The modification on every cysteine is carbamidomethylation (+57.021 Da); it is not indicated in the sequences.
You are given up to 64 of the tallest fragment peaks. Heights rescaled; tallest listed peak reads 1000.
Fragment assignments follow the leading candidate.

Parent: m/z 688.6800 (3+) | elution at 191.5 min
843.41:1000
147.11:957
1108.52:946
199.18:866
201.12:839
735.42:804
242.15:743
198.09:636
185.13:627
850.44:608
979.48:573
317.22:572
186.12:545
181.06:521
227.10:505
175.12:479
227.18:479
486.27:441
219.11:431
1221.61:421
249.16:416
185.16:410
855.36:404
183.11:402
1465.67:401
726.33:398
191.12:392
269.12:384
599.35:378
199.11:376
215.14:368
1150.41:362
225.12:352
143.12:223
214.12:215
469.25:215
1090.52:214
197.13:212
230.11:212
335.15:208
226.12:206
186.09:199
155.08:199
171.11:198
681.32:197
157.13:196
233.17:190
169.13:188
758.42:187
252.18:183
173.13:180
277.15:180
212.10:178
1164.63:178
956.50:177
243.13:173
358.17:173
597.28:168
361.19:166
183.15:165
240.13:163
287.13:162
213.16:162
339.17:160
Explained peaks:
843.41,b8
147.11,y1
1108.52,y9
735.42,y6
850.44,y7
979.48,y8
317.22,y3
486.27,b5
1221.61,y10
183.11,b2-NH3
1465.67,y12
269.12,int GTQ-H2O
599.35,b6
1090.52,y9-H2O
230.11,int AGT
212.10,int AGT-H2O
956.50,b9
240.13,b3-NH3
287.13,int GTQ
What it could be:
#1 KAGTQIEN(deam)IEEDFRDGLK | high, 99%
Modified residues: deamidation on N8 | Theoretical neutral mass: 2063.0171 Da | Precursor error: +0.5 ppm | Source protein: Alpha-actinin-1 (ACTN1, P12814) | Order taken from the database: K1-Q5, E7-N8, F13-D15, G16-L17

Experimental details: The origin of the sample is Homo sapiens. Recorded for this sample: method: SILAC spike-in standard, Q Exactive LC-MS/MS. The protein sample was treated with trypsin for digestion. How were the ions fragmented? By HCD.